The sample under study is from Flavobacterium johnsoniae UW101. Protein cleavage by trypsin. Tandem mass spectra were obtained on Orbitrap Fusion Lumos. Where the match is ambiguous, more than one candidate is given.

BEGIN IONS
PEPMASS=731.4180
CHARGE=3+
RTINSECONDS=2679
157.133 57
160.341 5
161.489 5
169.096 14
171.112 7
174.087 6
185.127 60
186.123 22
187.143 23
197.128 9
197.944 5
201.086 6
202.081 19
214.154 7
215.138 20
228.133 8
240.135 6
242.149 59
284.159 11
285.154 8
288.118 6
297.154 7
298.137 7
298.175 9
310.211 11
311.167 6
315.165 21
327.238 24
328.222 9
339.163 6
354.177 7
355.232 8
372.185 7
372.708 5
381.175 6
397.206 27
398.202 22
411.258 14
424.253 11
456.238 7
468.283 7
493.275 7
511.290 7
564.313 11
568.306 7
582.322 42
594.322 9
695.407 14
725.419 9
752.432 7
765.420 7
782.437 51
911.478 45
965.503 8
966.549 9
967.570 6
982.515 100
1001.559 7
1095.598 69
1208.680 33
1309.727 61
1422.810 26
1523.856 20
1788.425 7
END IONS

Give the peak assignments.
982.52 [y8] | 1095.60 [y9] | 1309.73 [y11] | 185.13 [b2] | 242.15 [b3] | 157.13 [a2] | 782.44 [y6] | 911.48 [y7] | 582.32 [y4] | 1208.68 [y10] | 397.21 [y3] | 1422.81 [y12] | 327.24 [a4] | 187.14 [int. LT-28] | 315.17 [int. INS] | 1523.86 [y13] | 215.14 [int. LT] | 202.08 [int. NS] | 695.41 [y5] | 564.31 [y4-18] | 310.21 [int. LTI-18] | 725.42 [precursor-18^3] | 197.13 [int. LT-18] | 328.22 [int. LTI] | 966.55 [b10-18] | 355.23 [b4] | 285.15 [int. GIN] | 228.13 [int. IN] | 456.24 [y7^2] | 214.15 [a3] | 752.43 [b8-18] | 297.15 [int. INS-18] | 171.11 [int. GI] | 372.19 [int. GINS] | 174.09 [int. NS-28] | 201.09 [int. AE] | 288.12 [int. AES]

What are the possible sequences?
LAGINSLTITLLAESLK(cam)SYK (confidence 0.90)

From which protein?
Lipid/polyisoprenoid-binding YceI-like domain-containing protein (Fjoh_1781, A5FJ05), residues 66 to 85.

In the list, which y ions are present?
y3, y4, y5, y6, y7, y8, y9, y10, y11, y12 and y13.